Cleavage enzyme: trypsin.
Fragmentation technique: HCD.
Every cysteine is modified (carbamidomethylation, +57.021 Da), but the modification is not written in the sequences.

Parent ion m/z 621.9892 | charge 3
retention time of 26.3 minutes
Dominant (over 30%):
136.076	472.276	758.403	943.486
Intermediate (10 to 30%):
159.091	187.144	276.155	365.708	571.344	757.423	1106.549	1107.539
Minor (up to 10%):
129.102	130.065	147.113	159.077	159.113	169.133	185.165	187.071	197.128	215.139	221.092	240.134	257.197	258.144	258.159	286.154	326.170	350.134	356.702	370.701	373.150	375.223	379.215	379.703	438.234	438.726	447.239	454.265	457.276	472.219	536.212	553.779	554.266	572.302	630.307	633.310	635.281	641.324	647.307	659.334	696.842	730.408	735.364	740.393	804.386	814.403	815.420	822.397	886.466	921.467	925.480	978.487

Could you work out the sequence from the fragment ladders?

The precursor m/z of 621.9892 at charge 3+ translates to a neutral mass of 1862.946 Da.

y series read C-terminus first; origin at water plus a proton (19.018):
y1 147.113: +128.095 = K
y2 276.155: +129.042 = E
y3 375.223: +99.068 = V
y4 472.276: +97.053 = P
y5 571.344: +99.068 = V
y6 757.423: +186.079 = W
y7 886.466: +129.043 = E
y8 943.486: +57.020 = G
y9 1106.549: +163.063 = Y
Spacing between the final y ion and MH+: 757.40 = an unread stretch

The b ions, taken from the N-terminus, build up from a proton (1.007):
b2 257.197: +256.190 = tentatively K + K
b4 457.276: +200.079 = a gap (could be A + E, in either order)
b5 572.302: +115.026 = D
b6 659.334: +87.032 = S
b7 758.403: +99.069 = V
b8 921.467: +163.064 = Y
b9 978.487: +57.020 = G
b10 1107.539: +129.052 = E

Reading, N- to C-terminus: [256.190][200.079]DSVYGEWVPVEK (unresolved stretches are given as masses).

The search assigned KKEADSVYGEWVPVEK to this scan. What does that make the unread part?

- KK: calculated 256.190, observed 256.190
- EA: calculated 200.080, observed 200.079
The whole peptide comes to 1862.941 Da, against 1862.946 measured.

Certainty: 0.99
Annotated peaks: [(129.102, "b2²⁺"), (136.076, "immonium Y"), (147.113, "y1"), (159.077, "internal-AD-CO"), (159.091, "immonium W"), (169.133, "internal-VP-CO"), (187.071, "internal-AD"), (197.128, "internal-VP"), (221.092, "internal-YG"), (257.197, "b2"), (258.144, "y2-H2O"), (258.159, "internal-WV-CO"), (276.155, "y2"), (286.154, "internal-WV"), (326.170, "internal-PVE"), (350.134, "internal-YGE"), (370.701, "b7-H2O²⁺"), (373.150, "internal-GEW"), (375.223, "y3"), (379.215, "y6²⁺"), (379.703, "b7²⁺"), (454.265, "y4-H2O"), (457.276, "b4"), (472.219, "internal-GEWV"), (472.276, "y4"), (536.212, "internal-YGEW"), (553.779, "y9²⁺"), (554.266, "b10²⁺"), (571.344, "y5"), (572.302, "b5"), (641.324, "b6-H2O"), (647.307, "b11²⁺"), (659.334, "b6"), (696.842, "b12²⁺"), (730.408, "a7"), (740.393, "b7-H2O"), (757.423, "y6"), (758.403, "b7"), (804.386, "y14²⁺"), (886.466, "y7"), (921.467, "b8"), (925.480, "y8-H2O"), (943.486, "y8"), (978.487, "b9"), (1106.549, "y9"), (1107.539, "b10")]